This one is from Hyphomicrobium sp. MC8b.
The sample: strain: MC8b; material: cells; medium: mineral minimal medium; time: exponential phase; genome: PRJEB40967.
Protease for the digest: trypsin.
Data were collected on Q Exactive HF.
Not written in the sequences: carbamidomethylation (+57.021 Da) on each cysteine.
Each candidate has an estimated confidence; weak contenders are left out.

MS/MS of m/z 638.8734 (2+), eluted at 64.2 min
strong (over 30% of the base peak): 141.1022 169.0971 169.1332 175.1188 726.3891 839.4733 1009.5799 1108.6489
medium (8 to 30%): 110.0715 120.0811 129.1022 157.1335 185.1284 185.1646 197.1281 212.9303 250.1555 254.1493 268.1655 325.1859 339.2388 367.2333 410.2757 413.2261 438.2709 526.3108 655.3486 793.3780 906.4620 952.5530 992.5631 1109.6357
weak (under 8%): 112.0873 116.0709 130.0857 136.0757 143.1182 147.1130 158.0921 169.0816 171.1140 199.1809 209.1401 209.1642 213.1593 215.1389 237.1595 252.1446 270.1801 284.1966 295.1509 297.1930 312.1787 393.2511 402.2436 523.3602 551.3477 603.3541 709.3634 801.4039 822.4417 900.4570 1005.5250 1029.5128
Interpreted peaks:
110.0715 immonium H
112.0873 immonium R-NH3
141.1022 a2
143.1182 internal GL-CO
157.1335 internal LA-CO
158.0921 y1-NH3
169.0971 b2
169.1332 internal PV-CO
171.1140 internal GL
175.1188 y1
185.1284 internal LA
197.1281 internal PV
215.1389 internal LT
250.1555 b3-H2O
254.1493 internal PVG
268.1655 b3
270.1801 internal VGL
284.1966 internal GLL
295.1509 y2-NH3
297.1930 a4
312.1787 y2
325.1859 b4
367.2333 internal PVGL
410.2757 a5
413.2261 y3
438.2709 b5
526.3108 y4
603.3541 y11^2+
655.3486 y5
709.3634 y6-NH3
726.3891 y6
822.4417 y7-NH3
839.4733 y7
952.5530 y8
1009.5799 y9
1108.6489 y10
Candidate peptides:
* APVGLLAELTHR	99%
Modifications: none
Elemental formula: C57H97N17O16
Precursor error: +1.8 ppm
Bond coverage: 11 of 11
Measured neutral mass: 1275.732 Da